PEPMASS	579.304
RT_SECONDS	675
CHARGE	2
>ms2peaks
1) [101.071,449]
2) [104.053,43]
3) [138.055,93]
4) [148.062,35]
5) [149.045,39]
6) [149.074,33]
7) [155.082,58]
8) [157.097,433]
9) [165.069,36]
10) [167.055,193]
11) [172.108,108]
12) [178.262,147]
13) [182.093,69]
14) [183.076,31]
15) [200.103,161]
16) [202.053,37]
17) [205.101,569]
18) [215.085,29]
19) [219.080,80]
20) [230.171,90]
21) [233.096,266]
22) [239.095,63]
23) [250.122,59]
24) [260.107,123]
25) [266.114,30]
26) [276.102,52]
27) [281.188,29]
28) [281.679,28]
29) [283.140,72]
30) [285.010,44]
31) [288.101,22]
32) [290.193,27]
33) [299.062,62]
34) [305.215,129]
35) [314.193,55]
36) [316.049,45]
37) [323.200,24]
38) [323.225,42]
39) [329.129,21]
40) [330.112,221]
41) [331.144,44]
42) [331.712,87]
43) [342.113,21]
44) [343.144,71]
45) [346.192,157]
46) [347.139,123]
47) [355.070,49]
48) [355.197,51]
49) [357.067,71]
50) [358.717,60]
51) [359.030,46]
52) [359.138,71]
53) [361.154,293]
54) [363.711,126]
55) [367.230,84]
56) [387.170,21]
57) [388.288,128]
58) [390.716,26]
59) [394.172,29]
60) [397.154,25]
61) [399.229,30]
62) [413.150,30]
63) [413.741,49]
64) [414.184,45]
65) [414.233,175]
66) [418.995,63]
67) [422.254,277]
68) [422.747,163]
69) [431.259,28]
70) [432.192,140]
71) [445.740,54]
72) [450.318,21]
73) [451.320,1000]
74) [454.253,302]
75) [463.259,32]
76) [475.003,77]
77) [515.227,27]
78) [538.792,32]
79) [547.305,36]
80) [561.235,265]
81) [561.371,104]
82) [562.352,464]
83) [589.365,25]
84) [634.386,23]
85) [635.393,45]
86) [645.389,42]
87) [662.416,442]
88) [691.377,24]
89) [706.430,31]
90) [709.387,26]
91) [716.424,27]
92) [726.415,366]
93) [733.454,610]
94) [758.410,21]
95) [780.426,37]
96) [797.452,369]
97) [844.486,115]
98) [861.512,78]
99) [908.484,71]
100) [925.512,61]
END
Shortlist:
- TMQAM[Oxidation]QK[TMTpro] (confidence 90%)
Mods: oxidation on M5 and a TMTpro tag on K7; Elemental formula: C41[13C]7H85N11[15N]2O15S2; Bond coverage: 4 of 6; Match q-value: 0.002; Source protein: Alpha-actinin-2 (Actn2, Q9JI91); Location: 312-318; Organism: Mus musculus; Order taken from the database: T1-M2, M5-Q6
Fragment matches:
101.071 → imm Q
104.053 → imm M
205.101 → a2
215.085 → b2-H2O
233.096 → b2
305.215 → cleaved tag
331.144 → int. MQA
343.144 → b3-H2O
347.139 → int. QAM[Oxidation]
361.154 → b3
367.230 → y4-CH4SO(2+)
390.716 → y4-NH3(2+)
399.229 → y4(2+)
414.184 → b4-H2O
431.259 → y5-CH4SO(2+)
432.192 → b4
451.320 → y1
463.259 → y5(2+)
515.227 → b5-CH4SO
547.305 → parent-CH4SO(2+)
561.371 → y2-H2O
562.352 → y2-NH3
662.416 → y3-CH4SO
709.387 → y3-NH3
726.415 → y3
733.454 → y4-CH4SO
780.426 → y4-NH3
797.452 → y4
861.512 → y5-CH4SO
908.484 → y5-NH3
925.512 → y5

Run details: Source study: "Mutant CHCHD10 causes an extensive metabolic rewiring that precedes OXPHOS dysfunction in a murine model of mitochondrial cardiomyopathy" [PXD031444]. Derived from Mus musculus. The sample: material: heart. Proteins were subjected to digestion with trypsin. Note that the data were acquired on Orbitrap Fusion Lumos with HCD fragmentation.